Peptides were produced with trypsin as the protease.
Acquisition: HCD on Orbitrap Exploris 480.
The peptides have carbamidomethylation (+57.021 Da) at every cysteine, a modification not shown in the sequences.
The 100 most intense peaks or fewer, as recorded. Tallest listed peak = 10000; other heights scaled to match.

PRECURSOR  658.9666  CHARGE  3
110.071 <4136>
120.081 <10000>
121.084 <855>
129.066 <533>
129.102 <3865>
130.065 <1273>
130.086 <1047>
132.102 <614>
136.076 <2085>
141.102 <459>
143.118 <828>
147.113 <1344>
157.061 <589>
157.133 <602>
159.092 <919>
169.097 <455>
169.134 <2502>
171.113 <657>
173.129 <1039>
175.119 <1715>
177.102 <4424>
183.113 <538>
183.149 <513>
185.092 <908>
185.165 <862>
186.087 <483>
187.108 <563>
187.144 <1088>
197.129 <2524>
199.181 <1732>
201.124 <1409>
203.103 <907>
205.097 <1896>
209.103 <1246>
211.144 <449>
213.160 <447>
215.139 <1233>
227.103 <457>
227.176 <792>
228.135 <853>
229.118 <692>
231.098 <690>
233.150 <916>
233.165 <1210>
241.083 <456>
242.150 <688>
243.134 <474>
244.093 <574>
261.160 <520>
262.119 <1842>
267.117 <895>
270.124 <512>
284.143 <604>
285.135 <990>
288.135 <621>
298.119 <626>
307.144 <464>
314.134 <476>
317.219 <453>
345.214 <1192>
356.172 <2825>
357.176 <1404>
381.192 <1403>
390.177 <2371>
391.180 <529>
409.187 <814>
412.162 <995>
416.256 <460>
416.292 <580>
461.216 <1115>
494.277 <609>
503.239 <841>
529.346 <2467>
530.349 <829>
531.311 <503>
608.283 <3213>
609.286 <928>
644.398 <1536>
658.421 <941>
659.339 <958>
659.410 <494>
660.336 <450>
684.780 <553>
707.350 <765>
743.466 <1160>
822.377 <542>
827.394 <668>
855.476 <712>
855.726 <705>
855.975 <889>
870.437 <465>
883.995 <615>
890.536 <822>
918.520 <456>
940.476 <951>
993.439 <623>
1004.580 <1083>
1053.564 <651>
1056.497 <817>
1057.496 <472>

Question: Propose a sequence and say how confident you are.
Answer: GFGFITTEEGNDVFAHFS (confidence 99%)

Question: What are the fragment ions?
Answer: Imm-H (110.071); Imm-F (120.081); Imm-F iso1 (121.084); a(2) (177.102); b(2) (205.097); b(3) (262.119); internal FAH (356.172); internal FAH iso1 (357.176); a(4) (381.192); y(3) (390.177); y(3) iso1 (391.180); b(4) (409.187); y(4) (461.216); internal FAHF (503.239); y(5) (608.283); y(5) iso1 (609.286); y(6) (707.350); y(7) (822.377); y(9) (993.439)

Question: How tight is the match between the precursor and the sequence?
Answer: The deviation from the calculated m/z of 658.9671 is -0.8 ppm.

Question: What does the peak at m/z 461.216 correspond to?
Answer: The peak at m/z 461.216 is the ion y(4), which here means the last 4 residues (AHFS), charge 1+.

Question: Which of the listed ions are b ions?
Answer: b2, b3 and b4.